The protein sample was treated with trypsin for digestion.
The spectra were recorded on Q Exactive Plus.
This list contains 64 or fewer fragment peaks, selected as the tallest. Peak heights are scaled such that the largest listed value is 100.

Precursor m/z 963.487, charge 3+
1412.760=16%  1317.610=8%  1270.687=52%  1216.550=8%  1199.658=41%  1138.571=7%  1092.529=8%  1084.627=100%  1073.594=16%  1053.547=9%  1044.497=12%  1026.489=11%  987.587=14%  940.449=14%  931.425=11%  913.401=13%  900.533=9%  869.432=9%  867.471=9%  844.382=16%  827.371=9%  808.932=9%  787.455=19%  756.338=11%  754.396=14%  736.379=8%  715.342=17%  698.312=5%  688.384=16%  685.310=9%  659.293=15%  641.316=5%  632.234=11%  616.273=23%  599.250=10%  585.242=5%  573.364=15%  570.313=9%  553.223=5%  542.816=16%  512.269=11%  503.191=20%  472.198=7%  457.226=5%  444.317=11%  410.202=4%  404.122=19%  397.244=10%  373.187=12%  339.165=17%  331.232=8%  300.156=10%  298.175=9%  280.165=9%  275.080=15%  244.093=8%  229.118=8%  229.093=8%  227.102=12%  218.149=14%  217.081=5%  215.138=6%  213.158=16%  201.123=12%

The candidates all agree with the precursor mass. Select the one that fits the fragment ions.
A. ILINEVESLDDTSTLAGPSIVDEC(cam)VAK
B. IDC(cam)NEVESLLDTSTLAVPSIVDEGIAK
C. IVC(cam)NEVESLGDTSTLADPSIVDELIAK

C: IVC(cam)NEVESLGDTSTLADPSIVDELIAK. How many b and y ions does each candidate match? 1 for A, 5 for B and 21 for C.

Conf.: 99%
Fragment annotation: y10 1084.627, y12 1270.687, y11 1199.658, b5 616.273, internal VC(cam)NE 503.191, internal C(cam)NE 404.122, y7 787.455, b6 715.342, b2 213.158, y6 688.384, b7 844.382, y10²⁺ 542.816, y5 573.364, internal C(cam)N 275.080, y2 218.149, y9 987.587, b8-H2O 913.401, b3 373.187, b9 1044.497, y2-NH3 201.123, b9-H2O 1026.489, b8 931.425, internal PSIVD 512.269, y4 444.317, internal PSIV 397.244, b5-NH3 599.250, internal LAD 300.156, b7-NH3 827.371, internal PSI 298.175, y8 900.533, internal PSI-H2O 280.165, y3 331.232, internal NE 244.093, b12 1317.610, b11 1216.550, internal EV 229.118, internal TL 215.138, internal IVDE 457.226, b6-NH3 698.312, internal ES 217.081, internal PSIVDE 641.316